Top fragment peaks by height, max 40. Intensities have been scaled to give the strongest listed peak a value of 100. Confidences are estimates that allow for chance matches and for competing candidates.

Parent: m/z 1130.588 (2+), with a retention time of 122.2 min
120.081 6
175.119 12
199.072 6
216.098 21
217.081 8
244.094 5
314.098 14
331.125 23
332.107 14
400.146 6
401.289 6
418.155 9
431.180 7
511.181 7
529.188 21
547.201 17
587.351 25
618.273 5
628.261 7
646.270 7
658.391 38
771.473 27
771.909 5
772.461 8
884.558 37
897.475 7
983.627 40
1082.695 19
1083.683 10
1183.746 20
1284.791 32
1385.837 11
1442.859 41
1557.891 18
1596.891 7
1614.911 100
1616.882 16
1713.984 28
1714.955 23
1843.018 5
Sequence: SQDSEVGDGTTTVVLLAGELLR
P(correct): 99%
Mods: none
Chemical formula: C95H162N26O37
Theoretical neutral mass: 2259.1594 Da
Bonds covered: 18 of 21
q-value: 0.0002
Measured neutral mass: 2259.161 Da
Order not shown by the fragments: S1-Q2, G18-E19
Fragment annotation:
ion	m/z
y1	175.119
b2-NH3	199.072
b2	216.098
int. SE	217.081
int. QD	244.094
b3-NH3	314.098
b3	331.125
int. DSE	332.107
b4-H2O	400.146
y3	401.289
b4	418.155
int. DSEV	431.180
b5-H2O	529.188
b5	547.201
y5	587.351
a6	618.273
b6-H2O	628.261
b6	646.270
y6	658.391
y7	771.473
y8	884.558
y9	983.627
y10	1082.695
y11	1183.746
y12	1284.791
y13	1385.837
y14	1442.859
y15	1557.891
y16-H2O	1596.891
y16	1614.911
y17	1713.984
y18	1843.018

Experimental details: Digestion protease: trypsin. Measurements were performed with Q Exactive HF as the instrument.